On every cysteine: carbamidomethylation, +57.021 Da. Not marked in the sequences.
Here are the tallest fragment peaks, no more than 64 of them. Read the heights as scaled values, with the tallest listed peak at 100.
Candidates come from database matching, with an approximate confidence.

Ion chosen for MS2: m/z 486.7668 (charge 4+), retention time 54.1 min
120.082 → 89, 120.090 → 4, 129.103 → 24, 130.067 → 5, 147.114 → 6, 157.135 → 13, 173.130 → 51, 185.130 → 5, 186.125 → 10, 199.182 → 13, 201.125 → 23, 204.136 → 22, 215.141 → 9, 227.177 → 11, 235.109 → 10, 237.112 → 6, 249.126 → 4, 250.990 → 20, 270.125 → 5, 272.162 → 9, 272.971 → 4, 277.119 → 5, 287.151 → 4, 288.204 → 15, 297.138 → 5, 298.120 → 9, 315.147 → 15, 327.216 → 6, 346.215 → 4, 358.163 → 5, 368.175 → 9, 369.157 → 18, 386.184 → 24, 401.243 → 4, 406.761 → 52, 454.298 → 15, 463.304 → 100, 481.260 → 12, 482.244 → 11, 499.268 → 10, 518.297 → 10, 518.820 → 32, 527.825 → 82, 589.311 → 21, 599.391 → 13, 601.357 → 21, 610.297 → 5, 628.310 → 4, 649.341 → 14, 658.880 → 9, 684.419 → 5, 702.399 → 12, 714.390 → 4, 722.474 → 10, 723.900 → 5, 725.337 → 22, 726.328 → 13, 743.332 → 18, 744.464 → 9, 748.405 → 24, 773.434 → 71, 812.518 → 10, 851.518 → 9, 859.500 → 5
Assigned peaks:
y1 +K 147.11
y2 +G 204.14
y6 599.39
y8 +GR 812.52
y8++ 406.76
y9++ +I 463.30
y10++ +E 527.83
y11++ +F 601.36
y11+++ 401.24
y12++ +D 658.88
b2 +QW 315.15
b3 +A 386.18
b4 +L 499.27
b5 +E 628.31
b6 +D 743.33
y1-H2O 129.10
y2-H2O 186.13
y10-H2O++ 518.82
y13-H2O++ 714.39
b2-H2O 297.14
b2-NH3 298.12
b3-H2O 368.18
b3-NH3 369.16
b4-H2O 481.26
b4-NH3 482.24
b5-H2O 610.30
b6-H2O 725.34
a2 287.15
internal AL-CO 157.14
internal AL 185.13
internal FE-CO 249.13
internal FE 277.12
internal IGR 327.22
internal LED 358.16
immonium F 120.08
Possible sequences:
1) QWALEDFEIGRPLGKGK, 99%
PTMs: none; Monoisotopic mass: 1943.0265 Da; Error: +6.0 ppm; Matched intensity: 62%; Taxon: Homo sapiens; Order not fixed by the main ion series: Q1-W2, G10-R11, P12-K15

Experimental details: The sample under study is from Homo sapiens. Cleavage enzyme: trypsin. Fragmentation mode: HCD.